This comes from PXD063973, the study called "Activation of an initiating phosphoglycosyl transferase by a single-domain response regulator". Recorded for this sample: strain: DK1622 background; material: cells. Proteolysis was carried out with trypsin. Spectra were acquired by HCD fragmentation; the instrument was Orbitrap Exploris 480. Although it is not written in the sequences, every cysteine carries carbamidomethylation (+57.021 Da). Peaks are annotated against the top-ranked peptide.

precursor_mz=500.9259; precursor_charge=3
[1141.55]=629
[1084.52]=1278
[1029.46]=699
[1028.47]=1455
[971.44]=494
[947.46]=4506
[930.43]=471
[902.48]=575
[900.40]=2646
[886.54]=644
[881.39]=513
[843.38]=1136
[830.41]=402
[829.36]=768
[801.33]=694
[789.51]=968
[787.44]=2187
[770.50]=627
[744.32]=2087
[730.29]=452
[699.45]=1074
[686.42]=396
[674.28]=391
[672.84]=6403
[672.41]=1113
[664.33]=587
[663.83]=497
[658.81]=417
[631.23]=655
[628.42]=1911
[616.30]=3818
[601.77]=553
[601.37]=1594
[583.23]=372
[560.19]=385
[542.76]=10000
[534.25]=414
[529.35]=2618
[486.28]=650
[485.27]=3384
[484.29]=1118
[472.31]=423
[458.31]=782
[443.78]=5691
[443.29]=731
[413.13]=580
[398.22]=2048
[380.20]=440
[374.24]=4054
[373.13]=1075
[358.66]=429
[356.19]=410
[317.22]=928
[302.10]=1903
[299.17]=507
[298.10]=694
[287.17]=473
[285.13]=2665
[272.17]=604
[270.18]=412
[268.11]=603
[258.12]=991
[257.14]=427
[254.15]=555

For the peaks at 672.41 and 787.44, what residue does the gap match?
Here the gap is 115.03, a match for aspartate (D) with its residue mass of 115.03.

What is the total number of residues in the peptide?
Length: 14 residues.

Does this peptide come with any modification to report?
None.

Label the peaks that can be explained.
542.76 y10²⁺ | 672.84 y12²⁺ | 947.46 y9 | 374.24 y4 | 616.30 y11²⁺ | 485.27 y5-NH3 | 285.13 int FH | 900.40 b8 | 787.44 y8 | 398.22 int LFH | 601.37 y6 | 1084.52 y10 | 672.41 y7 | 317.22 y3 | 829.36 b7 | 298.10 int HC | 664.33 y12-NH3²⁺ | 413.13 int HCD | 299.17 int AVQ | 663.83 y12-H2O²⁺ | 930.43 y9-NH3 | 257.14 int FH-CO | 534.25 y10-NH3²⁺ | 270.18 b3 | 356.19 int AVQG | 560.19 int FHCD

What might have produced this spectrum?
GVLFHCDAVQGIGK
How sure: firm, 99%

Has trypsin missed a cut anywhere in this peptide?
No missed cleavages.

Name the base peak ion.
mz=542.76; ion=y10²⁺; description=the last 10 residues (HCDAVQGIGK), charge 2+

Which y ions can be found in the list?
y3, y4, y6, y7, y8, y9, y10, y11 and y12.